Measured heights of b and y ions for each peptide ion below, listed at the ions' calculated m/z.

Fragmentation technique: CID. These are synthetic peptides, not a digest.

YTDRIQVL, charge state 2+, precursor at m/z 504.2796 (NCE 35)
231.170;19.0 "y2"
265.118;5.0 "b2"
359.229;3.0 "y3"
380.145;3.0 "b3"
389.198;13.0 "b6^2"
438.732;100.0 "b7^2"
472.313;2.0 "y4"
536.246;4.0 "b4"
628.414;2.0 "y5"
649.330;8.0 "b5"
743.441;13.0 "y6"
777.389;45.0 "b6"
844.489;2.0 "y7"
876.457;20.0 "b7"

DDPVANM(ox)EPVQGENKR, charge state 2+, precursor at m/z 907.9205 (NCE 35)
417.257;2.0 "y3"
498.219;1.0 "b5"
603.321;4.0 "y5"
659.314;2.0 "y11^2"
694.833;8.0 "y12^2"
731.379;3.0 "y6"
759.298;1.0 "b7"
792.894;100.0 "y14^2"
850.407;18.0 "y15^2"
888.340;2.0 "b8"
927.501;13.0 "y8"
1056.543;4.0 "y9"
1203.579;2.0 "y10"
1317.622;2.0 "y11"
1388.659;2.0 "y12"

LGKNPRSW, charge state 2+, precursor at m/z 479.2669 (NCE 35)
171.113;2.0 "b2"
205.097;5.0 "y1"
292.129;4.0 "y2"
299.208;14.0 "b3"
333.706;3.0 "b6^2"
377.222;13.0 "b7^2"
394.214;60.0 "y6^2"
413.251;51.0 "b4"
422.725;59.0 "y7^2"
448.230;23.0 "y3"
545.283;100.0 "y4"
659.326;95.0 "y5"
666.405;4.0 "b6"
753.437;5.0 "b7"
787.421;4.0 "y6"
844.442;4.0 "y7"

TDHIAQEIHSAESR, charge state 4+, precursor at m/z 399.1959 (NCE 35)
234.116;2.0 "b4^2"
262.151;9.0 "y2"
269.635;6.0 "b5^2"
275.135;3.0 "y5^2"
310.154;1.0 "y8^3"
333.664;8.0 "b6^2"
343.664;12.0 "y6^2"
349.174;5.0 "b9^3"
352.840;6.0 "y9^3"
354.141;5.0 "b3"
376.520;5.0 "y10^3"
378.184;3.0 "b10^3"
391.194;100.0 "y3"
414.214;3.0 "y11^3"
444.877;2.0 "b12^3"
454.727;4.0 "b8^2"
459.901;9.0 "y12^3"
462.231;3.0 "y4"
464.728;41.0 "y8^2"
467.225;4.0 "b4"
498.243;55.0 "y13^3"
523.257;3.0 "b9^2"
528.757;27.0 "y9^2"
538.262;8.0 "b5"
549.263;13.0 "y5"
564.276;8.0 "y10^2"
602.291;1.0 "b11^2"
620.818;2.0 "y11^2"
666.321;2.0 "b6"
686.322;1.0 "y6"

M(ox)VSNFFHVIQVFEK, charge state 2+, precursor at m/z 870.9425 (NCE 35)
247.111;2.0 "b2"
276.155;7.0 "y2"
334.143;3.0 "b3"
423.224;44.0 "y3"
431.755;2.0 "y7^2"
448.186;3.0 "b4"
489.729;2.0 "b8^2"
500.285;3.0 "y8^2"
522.292;24.0 "y4"
546.271;2.0 "b9^2"
573.819;4.0 "y9^2"
595.254;24.0 "b5"
610.300;20.0 "b10^2"
647.353;4.0 "y10^2"
650.351;34.0 "y5"
659.834;20.0 "b11^2"
704.375;7.0 "y11^2"
733.368;6.0 "b12^2"
742.323;17.0 "b6"
747.891;70.0 "y12^2"
763.435;59.0 "y6"
797.890;14.0 "b13^2"
862.503;100.0 "y7"
879.382;8.0 "b7"
978.450;37.0 "b8"
999.562;78.0 "y8"
1091.534;41.0 "b9"
1146.631;73.0 "y9"
1219.593;30.0 "b10"
1293.699;29.0 "y10"
1318.661;58.0 "b11"
1407.742;17.0 "y11"
1465.730;23.0 "b12"
1494.774;22.0 "y12"
1593.842;3.0 "y13"
1594.772;19.0 "b13"

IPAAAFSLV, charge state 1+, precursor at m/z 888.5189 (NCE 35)
282.181;1.0 "b3"
353.218;3.0 "b4"
424.255;18.0 "b5"
465.271;3.0 "y4"
536.308;2.0 "y5"
571.324;47.0 "b6"
607.345;5.0 "y6"
658.356;61.0 "b7"
678.382;2.0 "y7"
771.440;100.0 "b8"
775.435;13.0 "y8"

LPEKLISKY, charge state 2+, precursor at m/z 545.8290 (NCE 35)
182.081;10.0 "y1"
211.144;4.0 "b2"
310.176;12.0 "y2"
340.187;5.0 "b3"
376.239;3.0 "y6^2"
397.208;11.0 "y3"
440.761;7.0 "y7^2"
455.292;65.0 "b8^2"
468.282;25.0 "b4"
489.287;100.0 "y8^2"
510.292;11.0 "y4"
581.366;6.0 "b5"
623.376;8.0 "y5"
694.450;16.0 "b6"
751.471;7.0 "y6"
781.482;20.0 "b7"
880.514;11.0 "y7"
909.577;14.0 "b8"
977.567;7.0 "y8"

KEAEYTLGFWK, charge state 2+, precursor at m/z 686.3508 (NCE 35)
258.145;7.2 "b2"
311.148;4.8 "b5^2"
329.182;3.6 "b3"
333.192;20.5 "y2"
458.225;6.0 "b4"
480.261;8.4 "y3"
537.282;31.3 "y4"
557.782;2.4 "y9^2"
613.298;3.6 "b10^2"
621.288;10.8 "b5"
622.303;2.4 "y10^2"
650.366;15.7 "y5"
722.336;4.8 "b6"
751.414;33.7 "y6"
835.420;16.9 "b7"
892.441;8.4 "b8"
914.477;53.0 "y7"
1039.510;42.2 "b9"
1043.520;22.9 "y8"
1114.557;92.8 "y9"
1225.589;41.0 "b10"
1243.599;100.0 "y10"

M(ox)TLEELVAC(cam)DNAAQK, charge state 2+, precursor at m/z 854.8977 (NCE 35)
249.090;1.0 "b2"
275.171;2.0 "y2"
346.208;5.0 "y3"
362.174;3.0 "b3"
417.246;3.0 "y4"
491.217;5.0 "b4"
531.289;7.0 "y5"
620.260;7.0 "b5"
646.315;15.0 "y6"
730.856;100.0 "y13^2"
733.344;17.0 "b6"
806.346;46.0 "y7"
832.412;44.0 "b7"
877.383;99.0 "y8"
903.449;20.0 "b8"
976.452;34.0 "y9"
1063.480;7.0 "b9"
1089.536;15.0 "y10"
1178.507;5.0 "b10"
1218.578;11.0 "y11"
1292.550;4.0 "b11"
1347.621;9.0 "y12"
1363.587;10.0 "b12"
1434.624;5.0 "b13"
1460.705;3.0 "y13"
1562.682;9.0 "b14"

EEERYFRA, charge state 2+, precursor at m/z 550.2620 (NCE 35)
246.156;2.0 "y2"
356.698;30.0 "y5^2"
393.224;9.0 "y3"
421.219;87.0 "y6^2"
485.741;37.0 "y7^2"
505.738;100.0 "b7^2"
544.236;1.0 "b4"
556.288;10.0 "y4"
707.299;2.0 "b5"
854.368;3.0 "b6"

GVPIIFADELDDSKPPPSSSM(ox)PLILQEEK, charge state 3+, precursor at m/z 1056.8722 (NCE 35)
480.318;2.0 "b5"
533.257;1.0 "y4"
627.386;2.0 "b6"
646.341;9.0 "y5"
698.424;2.0 "b7"
737.877;1.0 "y13^2"
759.425;3.0 "y6"
786.403;6.0 "y14^2"
813.451;1.0 "b8"
834.929;100.0 "y15^2"
898.977;8.0 "y16^2"
939.978;1.0 "b18^2"
942.493;9.0 "b9"
969.562;12.0 "y8"
1000.006;3.0 "y18^2"
1027.010;2.0 "b20^2"
1100.528;3.0 "b21^2"
1114.062;5.0 "y20^2"
1116.597;2.0 "y9"
1170.604;3.0 "b11"
1178.583;5.0 "y21^2"
1203.629;3.0 "y10"
1205.596;2.0 "b23^2"
1236.097;12.0 "y22^2"
1262.138;6.0 "b24^2"
1271.615;12.0 "y23^2"
1285.631;3.0 "b12"
1290.661;3.0 "y11"
1318.680;3.0 "b25^2"
1345.149;20.0 "y24^2"
1372.663;4.0 "b13"
1382.709;2.0 "b26^2"
1401.691;13.0 "y25^2"
1458.233;2.0 "y26^2"
1474.746;2.0 "y13"
1500.758;26.0 "b14"
1506.760;5.0 "y27^2"
1511.752;2.0 "b28^2"
1597.811;2.0 "b15"
1668.851;2.0 "y15"

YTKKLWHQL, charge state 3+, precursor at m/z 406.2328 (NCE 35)
132.102;6.0 "y1"
197.110;4.0 "b3^2"
260.160;7.0 "y2"
261.158;3.0 "b4^2"
265.118;9.0 "b2"
317.700;7.0 "b5^2"
348.695;13.0 "y5^2"
393.213;4.0 "b3"
397.219;15.0 "y3"
412.742;1.0 "y6^2"
476.790;44.0 "y7^2"
479.269;69.0 "b7^2"
521.308;6.0 "b4"
527.314;64.0 "y8^2"
543.298;100.0 "b8^2"
583.299;8.0 "y4"
696.383;3.0 "y5"
824.478;3.0 "y6"

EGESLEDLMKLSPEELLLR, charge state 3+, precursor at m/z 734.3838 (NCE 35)
288.203;4.0 "y2"
316.114;1.0 "b3"
401.287;4.0 "y3"
435.258;55.0 "y7^2"
478.774;12.0 "y8^2"
514.371;5.0 "y4"
516.230;2.0 "b5"
566.763;2.0 "b10^2"
599.364;15.0 "y10^2"
623.305;5.0 "b11^2"
643.414;13.0 "y5"
645.273;3.0 "b6"
664.884;7.0 "y11^2"
666.821;10.0 "b12^2"
715.348;6.0 "b13^2"
721.426;6.0 "y12^2"
760.300;2.0 "b7"
772.456;7.0 "y6"
778.939;20.0 "y13^2"
779.869;5.0 "b14^2"
843.461;40.0 "y14^2"
844.390;9.0 "b15^2"
869.509;100.0 "y7"
873.384;3.0 "b8"
900.003;11.0 "y15^2"
900.932;5.0 "b16^2"
943.519;17.0 "y16^2"
956.541;17.0 "y8"
957.474;12.0 "b17^2"
1004.424;4.0 "b9"
1008.040;4.0 "y17^2"
1014.016;1.0 "b18^2"
1036.551;2.0 "y18^2"
1069.625;5.0 "y9"
1132.519;2.0 "b10"
1245.603;1.0 "b11"
1332.635;4.0 "b12"